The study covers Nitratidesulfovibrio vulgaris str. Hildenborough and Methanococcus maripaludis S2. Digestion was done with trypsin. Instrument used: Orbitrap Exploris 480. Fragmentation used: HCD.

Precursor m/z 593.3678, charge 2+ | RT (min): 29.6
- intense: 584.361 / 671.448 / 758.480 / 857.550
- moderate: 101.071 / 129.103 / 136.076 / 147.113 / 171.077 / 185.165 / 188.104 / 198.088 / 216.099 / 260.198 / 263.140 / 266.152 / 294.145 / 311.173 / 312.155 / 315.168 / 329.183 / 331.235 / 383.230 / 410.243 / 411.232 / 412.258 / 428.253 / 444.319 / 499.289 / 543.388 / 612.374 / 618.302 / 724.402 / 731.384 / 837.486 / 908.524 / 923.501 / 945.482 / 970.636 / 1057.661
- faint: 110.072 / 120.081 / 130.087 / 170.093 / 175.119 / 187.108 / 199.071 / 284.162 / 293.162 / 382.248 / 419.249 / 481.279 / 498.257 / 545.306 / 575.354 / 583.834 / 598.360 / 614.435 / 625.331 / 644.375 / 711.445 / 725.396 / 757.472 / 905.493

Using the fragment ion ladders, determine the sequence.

Precursor neutral mass is 1184.721 Da (m/z 593.3678, charge state 2+).

Take water plus a proton (19.018) as the start and read the y series from the C-terminus:
y1 147.113: +128.095 = K
y2 260.198: +113.085 = L/I
y3 331.235: +71.037 = A
y4 444.319: +113.084 = L/I
y5 543.388: +99.069 = V
y(n) 671.448: +128.060 = a gap, perhaps Q, or A + G
y(n) 758.480: +87.032 = S
y(n) 857.550: +99.070 = V
y(n) 970.636: +113.086 = L/I
y(n) 1057.661: +87.025 = S
Subtracting the last y ion from MH+: 128.07 = Q

b fragments, read from the N-terminus, starting with one proton (1.007):
b2 216.099: +215.092 = a gap, perhaps N + T, or Q + S
b3 329.183: +113.084 = L/I
b4 428.253: +99.070 = V

Putting the steps together: QSLVS<gap 128.060>VLALK. This is not a full sequence. L is written for L/I.

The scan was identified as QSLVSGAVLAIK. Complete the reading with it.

- GA: calculated 128.059, observed 128.060
The whole peptide comes to 1184.713 Da, against 1184.721 measured.

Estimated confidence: confident
Interpreted peaks: 101.07 = a1 | 129.10 = y1-H2O | 130.09 = y1-NH3 | 147.11 = y1 | 187.11 = internal-VS | 188.10 = a2 | 198.09 = b2-H2O | 199.07 = b2-NH3 | 216.10 = b2 | 260.20 = y2 | 311.17 = b3-H2O | 312.16 = b3-NH3 | 315.17 = internal-VSGA | 329.18 = b3 | 331.24 = y3 | 410.24 = b4-H2O | 428.25 = b4 | 444.32 = y4 | 498.26 = b5-NH3 | 543.39 = y5 | 584.36 = p-H2O++ | 625.33 = b7-H2O | 671.45 = y7 | 724.40 = b8-H2O | 758.48 = y8 | 837.49 = b9-H2O | 857.55 = y9 | 908.52 = b10-H2O | 970.64 = y10 | 1057.66 = y11